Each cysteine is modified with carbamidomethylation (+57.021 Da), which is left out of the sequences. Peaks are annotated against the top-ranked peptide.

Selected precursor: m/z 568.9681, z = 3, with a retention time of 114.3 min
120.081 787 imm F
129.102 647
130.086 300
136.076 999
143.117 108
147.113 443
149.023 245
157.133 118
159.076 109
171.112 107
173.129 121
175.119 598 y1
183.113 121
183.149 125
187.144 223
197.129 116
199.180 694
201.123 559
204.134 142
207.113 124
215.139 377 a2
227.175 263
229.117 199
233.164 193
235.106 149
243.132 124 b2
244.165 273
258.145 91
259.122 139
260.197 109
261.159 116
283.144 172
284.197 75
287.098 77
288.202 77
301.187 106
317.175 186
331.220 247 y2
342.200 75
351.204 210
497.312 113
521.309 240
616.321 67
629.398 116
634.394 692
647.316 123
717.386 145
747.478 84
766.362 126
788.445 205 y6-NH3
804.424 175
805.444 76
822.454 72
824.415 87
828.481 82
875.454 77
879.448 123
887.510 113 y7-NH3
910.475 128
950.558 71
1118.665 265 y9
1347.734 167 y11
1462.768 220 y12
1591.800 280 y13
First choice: IEDNDTLVFIVDRR, 90%
PTMs: none; Calculated mass: 1703.8842 Da; Backbone bonds with an ion: 6 of 13; Taxon: Schistosoma mansoni; Precursor neutral mass: 1703.882 Da

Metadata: Sample source (organism): Schistosoma mansoni. Digestion: trypsin.